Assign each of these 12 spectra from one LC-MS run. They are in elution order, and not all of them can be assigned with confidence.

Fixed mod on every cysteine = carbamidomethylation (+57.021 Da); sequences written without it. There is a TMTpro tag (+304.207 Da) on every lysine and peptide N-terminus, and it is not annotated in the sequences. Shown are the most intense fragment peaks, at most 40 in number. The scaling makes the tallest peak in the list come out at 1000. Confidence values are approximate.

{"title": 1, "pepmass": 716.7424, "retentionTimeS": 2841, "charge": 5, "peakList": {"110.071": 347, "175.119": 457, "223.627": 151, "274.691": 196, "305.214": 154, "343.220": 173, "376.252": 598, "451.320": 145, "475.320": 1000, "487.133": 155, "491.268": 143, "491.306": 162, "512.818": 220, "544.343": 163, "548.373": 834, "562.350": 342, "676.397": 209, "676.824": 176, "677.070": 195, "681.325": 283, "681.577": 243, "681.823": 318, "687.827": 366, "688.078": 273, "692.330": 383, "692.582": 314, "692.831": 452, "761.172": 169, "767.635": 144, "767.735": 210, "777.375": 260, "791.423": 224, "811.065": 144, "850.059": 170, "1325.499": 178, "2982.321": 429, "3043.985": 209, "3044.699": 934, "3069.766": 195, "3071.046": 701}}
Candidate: AVSNDNEDT(ph)N(deam)GDGVHEITSRDSPVHPK, about even; or AVSNDNEDTNGDGVHEITSRDS(ph)PVHPK picked at isotope +1, less likely; or AVSNDNEDT(ph)NGDGVHEITSRDSPVHPK picked at isotope +1, less likely; or AVSNDNEDTNGDGVHEITS(ph)RDSPVHPK picked at isotope +1, less likely
Identified fragments (first sequence): 110.07 is Imm-H, 274.69 is y2 2+, 305.21 is cleaved tag, 343.22 is y3 2+, 376.25 is b1, 451.32 is y1, 475.32 is b2, 544.34 is b3-H2O, 548.37 is y2, 562.35 is b3, 676.40 is b4, 791.42 is b5, 811.07 is y19 3+

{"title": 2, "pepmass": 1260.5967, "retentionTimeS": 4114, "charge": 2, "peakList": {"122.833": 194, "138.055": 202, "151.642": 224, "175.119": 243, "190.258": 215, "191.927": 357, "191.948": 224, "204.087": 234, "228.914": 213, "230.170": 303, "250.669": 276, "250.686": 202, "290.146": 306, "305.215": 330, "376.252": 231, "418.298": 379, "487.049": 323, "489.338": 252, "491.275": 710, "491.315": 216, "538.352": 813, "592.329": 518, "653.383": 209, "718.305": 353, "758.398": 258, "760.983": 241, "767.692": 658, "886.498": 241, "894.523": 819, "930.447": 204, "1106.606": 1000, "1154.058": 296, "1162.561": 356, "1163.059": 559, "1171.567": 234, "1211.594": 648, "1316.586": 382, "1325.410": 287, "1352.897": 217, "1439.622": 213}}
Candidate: ADTPS(ph)GDEQEPN(deam)GALDSK, highly likely
PTMs: phosphorylation on S5 and deamidation on N12 | Precursor error: +9.0 ppm | Bonds covered: 7 of 17
Identified fragments: 305.22 is cleaved tag, 376.25 is b1, 491.28 is b2, 538.35 is y2, 592.33 is b3, 653.38 is y3, 758.40 is b5-H3PO4, 894.52 is y6, 930.45 is b7-H3PO4, 1106.61 is y8, 1211.59 is parent-H3PO4 2+, 1316.59 is b10-H3PO4

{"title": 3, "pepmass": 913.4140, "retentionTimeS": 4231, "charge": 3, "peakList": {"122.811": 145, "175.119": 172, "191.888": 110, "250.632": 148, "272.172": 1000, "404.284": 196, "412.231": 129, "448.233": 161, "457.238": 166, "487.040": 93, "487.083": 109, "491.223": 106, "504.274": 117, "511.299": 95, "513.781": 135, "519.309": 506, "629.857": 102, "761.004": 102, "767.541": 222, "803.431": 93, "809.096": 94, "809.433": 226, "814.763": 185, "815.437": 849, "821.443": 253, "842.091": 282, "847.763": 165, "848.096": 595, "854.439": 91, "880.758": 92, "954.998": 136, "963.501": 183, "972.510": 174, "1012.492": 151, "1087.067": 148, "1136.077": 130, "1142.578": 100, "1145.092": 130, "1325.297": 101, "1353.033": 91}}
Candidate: VDHGAEIITQS(ph)PSRS(ph)SVAS(ph)PR, less likely; or VDHGAEIITQS(ph)PSRSS(ph)VAS(ph)PR, less likely; or VDHGAEIITQS(ph)PS(ph)RSSVAS(ph)PR, less likely; or VDHGAEIIT(ph)QS(ph)PSRSSVAS(ph)PR, less likely
The fragments leave the site open.
Identified fragments (first sequence): 175.12 is y1, 272.17 is y2, 404.28 is b1, 412.23 is y4-H3PO4, 448.23 is b6-H2O 2+, 457.24 is b6 2+, 511.30 is y5-H3PO4, 513.78 is b7 2+, 519.31 is b2, 880.76 is parent-H3PO4 3+

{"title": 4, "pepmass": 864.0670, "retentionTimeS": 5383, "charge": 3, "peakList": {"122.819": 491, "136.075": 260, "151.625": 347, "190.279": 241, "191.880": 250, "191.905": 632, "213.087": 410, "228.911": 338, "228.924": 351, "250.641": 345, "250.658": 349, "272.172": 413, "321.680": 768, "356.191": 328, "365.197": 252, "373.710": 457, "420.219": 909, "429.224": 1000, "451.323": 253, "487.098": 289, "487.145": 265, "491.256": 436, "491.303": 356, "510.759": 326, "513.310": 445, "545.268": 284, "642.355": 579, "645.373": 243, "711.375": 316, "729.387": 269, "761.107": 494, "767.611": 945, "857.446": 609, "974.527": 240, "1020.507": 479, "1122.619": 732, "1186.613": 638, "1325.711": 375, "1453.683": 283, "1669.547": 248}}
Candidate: HAESQYS(ph)SEPDSELLM(ox)LPR picked at isotope +1, highly likely; or HAESQYSS(ph)EPDSELLM(ox)LPR picked at isotope +1, less likely
The fragments leave the site open.
PTMs: phosphorylation on S7 and oxidation on M16 | Bonds covered: 9 of 18
Identified fragments (first sequence): 136.08 is Imm-Y, 213.09 is int. PD, 272.17 is y2, 321.68 is b3 2+, 356.19 is b4-H2O 2+, 365.20 is b4 2+, 420.22 is b5-H2O 2+, 429.22 is b5 2+, 510.76 is b6 2+, 513.31 is b2, 545.27 is b7-H3PO4 2+, 642.36 is b3, 645.37 is y5, 711.38 is b4-H2O, 729.39 is b4, 857.45 is b5, 974.53 is y8, 1020.51 is b6, 1122.62 is y10-CH4SO, 1186.61 is y10

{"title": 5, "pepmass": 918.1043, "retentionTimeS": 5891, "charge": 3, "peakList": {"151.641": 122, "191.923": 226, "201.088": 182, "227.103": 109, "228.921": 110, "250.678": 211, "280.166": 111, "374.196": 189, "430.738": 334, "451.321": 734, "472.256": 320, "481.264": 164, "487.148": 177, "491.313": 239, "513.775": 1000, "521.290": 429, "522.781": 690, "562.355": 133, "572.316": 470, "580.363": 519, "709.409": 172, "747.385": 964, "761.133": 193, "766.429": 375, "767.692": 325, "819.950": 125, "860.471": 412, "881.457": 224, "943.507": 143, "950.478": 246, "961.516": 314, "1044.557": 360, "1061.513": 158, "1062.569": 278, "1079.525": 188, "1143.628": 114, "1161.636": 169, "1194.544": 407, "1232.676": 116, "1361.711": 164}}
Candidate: SEPELTTVAEVDES(ph)N(deam)GEEK, highly likely
PTMs: phosphorylation on S14 and deamidation on N15 | Precursor error: +1.4 ppm | Bonds covered: 13 of 18
Identified fragments: 201.09 is int. AE, 227.10 is int. EP, 451.32 is y1, 521.29 is b2, 562.36 is y2-H2O, 580.36 is y2, 709.41 is y3, 747.39 is b4, 766.43 is y4, 860.47 is b5, 881.46 is y5, 943.51 is b6-H2O, 950.48 is y6-H3PO4, 961.52 is b6, 1044.56 is b7-H2O, 1062.57 is b7, 1079.53 is y7-H3PO4, 1143.63 is b8-H2O, 1161.64 is b8, 1194.54 is y8-H3PO4, 1232.68 is b9, 1361.71 is b10

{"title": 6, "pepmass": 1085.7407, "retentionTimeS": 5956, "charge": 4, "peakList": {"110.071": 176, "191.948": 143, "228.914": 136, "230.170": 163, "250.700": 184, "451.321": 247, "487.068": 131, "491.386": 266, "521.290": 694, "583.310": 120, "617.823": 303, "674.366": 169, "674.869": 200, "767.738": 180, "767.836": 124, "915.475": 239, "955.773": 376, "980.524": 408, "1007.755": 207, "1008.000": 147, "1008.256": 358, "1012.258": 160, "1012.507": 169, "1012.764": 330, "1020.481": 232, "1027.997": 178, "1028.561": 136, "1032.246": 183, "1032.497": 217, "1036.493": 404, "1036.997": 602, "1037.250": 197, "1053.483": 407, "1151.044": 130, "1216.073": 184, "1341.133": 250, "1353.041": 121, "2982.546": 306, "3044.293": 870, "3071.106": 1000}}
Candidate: TDPS(ph)LDLHSLS(ph)S(ph)IETQPAQEEHREDPDSETK, less likely; or TDPS(ph)LDLHS(ph)LS(ph)SIETQPAQEEHREDPDSETK, less likely; or TDPS(ph)LDLHS(ph)LSS(ph)IETQPAQEEHREDPDSETK, less likely
The fragments leave the site open.
Identified fragments (first sequence): 110.07 is Imm-H, 451.32 is y1, 521.29 is b2, 583.31 is b8-H3PO4 2+, 915.48 is b6-H3PO4, 980.52 is y6, 1028.56 is b7-H3PO4, 1036.49 is y15 2+, 1037.00 is y15 2+ iso1, 1151.04 is y17 2+

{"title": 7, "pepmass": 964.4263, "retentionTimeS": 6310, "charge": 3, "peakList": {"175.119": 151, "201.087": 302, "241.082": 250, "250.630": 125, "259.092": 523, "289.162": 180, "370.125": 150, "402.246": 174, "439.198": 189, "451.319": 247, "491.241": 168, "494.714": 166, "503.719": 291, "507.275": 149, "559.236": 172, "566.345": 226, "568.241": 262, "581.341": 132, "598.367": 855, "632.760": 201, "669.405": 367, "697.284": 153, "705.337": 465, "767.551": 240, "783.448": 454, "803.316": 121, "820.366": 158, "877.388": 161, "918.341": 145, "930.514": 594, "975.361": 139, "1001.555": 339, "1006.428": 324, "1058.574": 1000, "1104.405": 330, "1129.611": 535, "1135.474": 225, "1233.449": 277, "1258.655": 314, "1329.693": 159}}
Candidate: SDS(ph)EN(deam)GEEEEAAEAGAFNAPVINR, highly likely
PTMs: phosphorylation on S3 and deamidation on N5 | Precursor error: +3.6 ppm | Bonds covered: 18 of 23
Identified fragments: 175.12 is y1, 201.09 is int. EA, 241.08 is int. EE-H2O, 259.09 is int. EE, 289.16 is y2, 402.25 is y3, 507.28 is b2, 581.34 is y5-NH3, 598.37 is y5, 669.41 is y6, 705.34 is b4-H3PO4, 783.45 is y7, 803.32 is b4, 820.37 is b5-H3PO4, 877.39 is b6-H3PO4, 918.34 is b5, 930.51 is y8, 975.36 is b6, 1001.56 is y9, 1006.43 is b7-H3PO4, 1058.57 is y10, 1104.41 is b7, 1129.61 is y11, 1135.47 is b8-H3PO4, 1233.45 is b8, 1258.66 is y12, 1329.69 is y13

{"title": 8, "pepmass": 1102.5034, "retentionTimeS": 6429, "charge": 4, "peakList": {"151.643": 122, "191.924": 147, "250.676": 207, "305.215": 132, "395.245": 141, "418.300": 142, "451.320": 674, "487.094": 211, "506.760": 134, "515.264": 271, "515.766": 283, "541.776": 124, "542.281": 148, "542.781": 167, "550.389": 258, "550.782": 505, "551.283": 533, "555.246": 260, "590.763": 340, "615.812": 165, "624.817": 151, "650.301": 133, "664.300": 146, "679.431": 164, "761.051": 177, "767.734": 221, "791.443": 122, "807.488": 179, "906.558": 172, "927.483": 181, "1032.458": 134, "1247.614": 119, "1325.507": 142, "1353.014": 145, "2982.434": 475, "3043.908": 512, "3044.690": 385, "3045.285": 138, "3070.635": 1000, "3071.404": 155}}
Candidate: LHES(ph)EEAFIPDDSSQYRT(ph)PS(ph)PGEQQQVQEVK, less likely; or LHES(ph)EEAFIPDDS(ph)SQYRTPS(ph)PGEQQQVQEVK, less likely; or LHES(ph)EEAFIPDDSS(ph)QYRTPS(ph)PGEQQQVQEVK, less likely; or LHES(ph)EEAFIPDDS(ph)SQYRT(ph)PSPGEQQQVQEVK, less likely
The fragments leave the site open.
Identified fragments (first sequence): 305.22 is cleaved tag, 395.25 is y4-H2O 2+, 418.30 is b1, 451.32 is y1, 541.78 is b7-H3PO4 2+, 542.28 is b7-H3PO4 2+ iso1, 542.78 is b7-H3PO4 2+ iso2, 550.39 is y2, 555.25 is b6 2+, 590.76 is b7 2+, 664.30 is b8 2+, 679.43 is y3, 807.49 is y4, 906.56 is y5, 2982.43 is y23-H3PO4

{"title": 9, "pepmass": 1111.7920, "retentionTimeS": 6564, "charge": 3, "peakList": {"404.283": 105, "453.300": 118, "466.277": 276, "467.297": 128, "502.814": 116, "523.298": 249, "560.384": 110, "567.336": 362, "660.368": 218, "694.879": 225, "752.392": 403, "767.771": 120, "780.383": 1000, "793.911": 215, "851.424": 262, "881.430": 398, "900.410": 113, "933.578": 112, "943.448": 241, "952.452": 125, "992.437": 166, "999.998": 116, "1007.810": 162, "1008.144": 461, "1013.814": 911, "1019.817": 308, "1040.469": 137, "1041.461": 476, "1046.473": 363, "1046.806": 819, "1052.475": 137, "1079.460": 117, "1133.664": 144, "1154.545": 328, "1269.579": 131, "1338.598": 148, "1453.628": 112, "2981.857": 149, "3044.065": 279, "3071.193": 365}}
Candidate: VRPYIAEGES(ph)DT(ph)DS(ph)DLCTPCGPPPR, almost certain
PTMs: phosphorylation on S10, phosphorylation on T12 and phosphorylation on S14 | Precursor error: +1.4 ppm | Bonds covered: 13 of 24
Identified fragments: 404.28 is b1, 466.28 is y4, 467.30 is b5 2+, 502.81 is b6 2+, 523.30 is y5, 560.38 is b2, 567.34 is b7 2+, 660.37 is b9 2+, 694.88 is b10-H3PO4 2+, 752.39 is b11-H3PO4 2+, 780.38 is y7, 881.43 is y8, 900.41 is b13-H3PO4 2+, 933.58 is b5, 1041.46 is y9, 1133.66 is b7, 1154.55 is y10, 1269.58 is y11, 1338.60 is y12-H3PO4, 1453.63 is y13-H3PO4

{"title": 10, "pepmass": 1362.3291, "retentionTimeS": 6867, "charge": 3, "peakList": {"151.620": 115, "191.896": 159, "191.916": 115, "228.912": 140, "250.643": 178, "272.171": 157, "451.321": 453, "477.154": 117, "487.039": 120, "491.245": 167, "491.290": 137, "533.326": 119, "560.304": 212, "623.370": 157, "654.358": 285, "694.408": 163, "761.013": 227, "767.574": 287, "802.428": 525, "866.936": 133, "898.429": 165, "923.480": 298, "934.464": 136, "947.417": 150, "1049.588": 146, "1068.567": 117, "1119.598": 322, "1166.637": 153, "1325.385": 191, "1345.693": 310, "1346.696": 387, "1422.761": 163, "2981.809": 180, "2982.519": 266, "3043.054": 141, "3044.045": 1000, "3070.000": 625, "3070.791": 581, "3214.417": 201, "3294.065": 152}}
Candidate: VEEAS(ph)PPAVQQPTDPAS(ph)PTVATTPEPVGGDAGDK picked at isotope +1, about even; or VEEAS(ph)PPAVQQPTDPASPTVATT(ph)PEPVGGDAGDK picked at isotope +1, less likely; or VEEAS(ph)PPAVQQPTDPASPT(ph)VATTPEPVGGDAGDK picked at isotope +1, less likely; or VEEAS(ph)PPAVQQPTDPASPTVAT(ph)TPEPVGGDAGDK picked at isotope +1, less likely
The fragments leave the site open.
Identified fragments (first sequence): 451.32 is y1, 533.33 is b2, 560.30 is y9 2+, 623.37 is y3, 694.41 is y4, 802.43 is b5-H3PO4, 923.48 is y7, 1119.60 is y9, 1166.64 is b9-H3PO4, 1345.69 is y11, 1346.70 is y11 iso1, 1422.76 is b11-H3PO4

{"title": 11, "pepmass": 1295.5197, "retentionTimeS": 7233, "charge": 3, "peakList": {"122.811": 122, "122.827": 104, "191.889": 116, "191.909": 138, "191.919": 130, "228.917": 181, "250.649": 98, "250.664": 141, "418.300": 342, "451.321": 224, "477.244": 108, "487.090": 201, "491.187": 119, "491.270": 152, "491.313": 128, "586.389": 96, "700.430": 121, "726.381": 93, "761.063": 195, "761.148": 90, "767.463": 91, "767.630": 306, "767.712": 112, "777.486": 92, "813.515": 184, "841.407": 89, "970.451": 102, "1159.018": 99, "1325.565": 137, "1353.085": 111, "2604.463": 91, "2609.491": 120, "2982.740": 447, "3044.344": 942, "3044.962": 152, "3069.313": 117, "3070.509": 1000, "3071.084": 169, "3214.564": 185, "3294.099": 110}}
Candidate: LPANIS(ph)EDAEEGEVSDEDS(ph)ADEM(ox)EDDCK picked at isotope +1, about even; or LPANIS(ph)EDAEEGEVS(ph)DEDSADEM(ox)EDDCK picked at isotope +1, about even
The fragments leave the site open.
Identified fragments (first sequence): 418.30 is b1, 451.32 is y1, 586.39 is b3, 700.43 is b4, 726.38 is y3, 813.52 is b5, 841.41 is y4, 970.45 is y5

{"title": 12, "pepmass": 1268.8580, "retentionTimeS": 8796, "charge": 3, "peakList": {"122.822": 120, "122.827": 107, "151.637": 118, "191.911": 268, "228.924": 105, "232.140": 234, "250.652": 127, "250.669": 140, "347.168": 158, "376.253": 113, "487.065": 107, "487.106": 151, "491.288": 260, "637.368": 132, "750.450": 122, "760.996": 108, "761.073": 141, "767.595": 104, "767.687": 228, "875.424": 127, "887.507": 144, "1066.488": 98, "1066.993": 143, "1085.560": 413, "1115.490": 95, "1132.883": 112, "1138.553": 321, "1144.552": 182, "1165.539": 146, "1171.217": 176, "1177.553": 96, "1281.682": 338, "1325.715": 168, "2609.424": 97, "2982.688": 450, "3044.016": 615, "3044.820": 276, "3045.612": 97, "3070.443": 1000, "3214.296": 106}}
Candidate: AFNLHS(ph)LSS(ph)ES(ph)EDDT(ph)EHPVPIIVSNDDGR, less likely; or AFNLHS(ph)LS(ph)S(ph)ES(ph)EDDTEHPVPIIVSNDDGR, less likely; or AFNLHS(ph)LS(ph)S(ph)ESEDDT(ph)EHPVPIIVSNDDGR, less likely; or AFNLHS(ph)LS(ph)SES(ph)EDDT(ph)EHPVPIIVSNDDGR, less likely
The fragments leave the site open.
Identified fragments (first sequence): 232.14 is y2, 347.17 is y3, 376.25 is b1, 637.37 is b3, 750.45 is b4, 875.42 is y8, 887.51 is b5, 1085.56 is y10, 1281.68 is y12

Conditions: The sample comes from Mus musculus. The sample: material: whole brain; time: postnatal day 21; extract: phosphopeptide immunoaffinity enrichment. For digestion, trypsin was used. Recorded with HCD fragmentation (instrument: Orbitrap Fusion).